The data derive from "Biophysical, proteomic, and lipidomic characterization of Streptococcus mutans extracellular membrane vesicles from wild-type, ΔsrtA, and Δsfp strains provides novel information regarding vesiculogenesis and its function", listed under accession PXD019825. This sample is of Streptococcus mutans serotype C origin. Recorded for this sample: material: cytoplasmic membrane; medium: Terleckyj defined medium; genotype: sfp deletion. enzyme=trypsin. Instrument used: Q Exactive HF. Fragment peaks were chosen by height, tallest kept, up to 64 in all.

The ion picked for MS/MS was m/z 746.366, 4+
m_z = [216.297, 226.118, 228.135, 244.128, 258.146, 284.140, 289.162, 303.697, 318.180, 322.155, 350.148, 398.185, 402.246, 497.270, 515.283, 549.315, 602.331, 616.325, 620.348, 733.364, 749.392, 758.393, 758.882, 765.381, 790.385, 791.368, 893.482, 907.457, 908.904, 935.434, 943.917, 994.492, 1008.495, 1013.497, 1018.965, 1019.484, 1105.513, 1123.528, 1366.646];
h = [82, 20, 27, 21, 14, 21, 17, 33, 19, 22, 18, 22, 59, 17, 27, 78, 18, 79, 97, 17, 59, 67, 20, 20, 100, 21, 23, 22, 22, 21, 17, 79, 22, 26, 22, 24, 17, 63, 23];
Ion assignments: 289.162: y2, 402.246: y3, 549.315: y4, 620.348: y5, 749.392: y6, 907.457: y8, 994.492: y9, 1123.528: y10, 1366.646: y12, 733.364: y13(2+), 515.283: b5, 258.146: b5(2+), 616.325: b6, 1013.497: b9, 1105.513: y10-H2O, 497.270: b5-H2O, 228.135: int IN, 244.128: int DK, 284.140: int PW
Plausible peptides: {"SADKITPWNFDEIVDKESSAEAFINR": "99%"}
Formula: C132H200N34O45; Calculated mass: 2981.4407 Da; Bonds covered: 13 of 25; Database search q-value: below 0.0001; Source protein: CRISPR-associated endonuclease Cas9 (cas9, Q8DTE3); Protein's organism: Streptococcus mutans; Observed mass: 2981.435 Da; Order taken from the database: S1-I5, P7-N9, F10-I13, D15-K16, S19-A20, N25-R26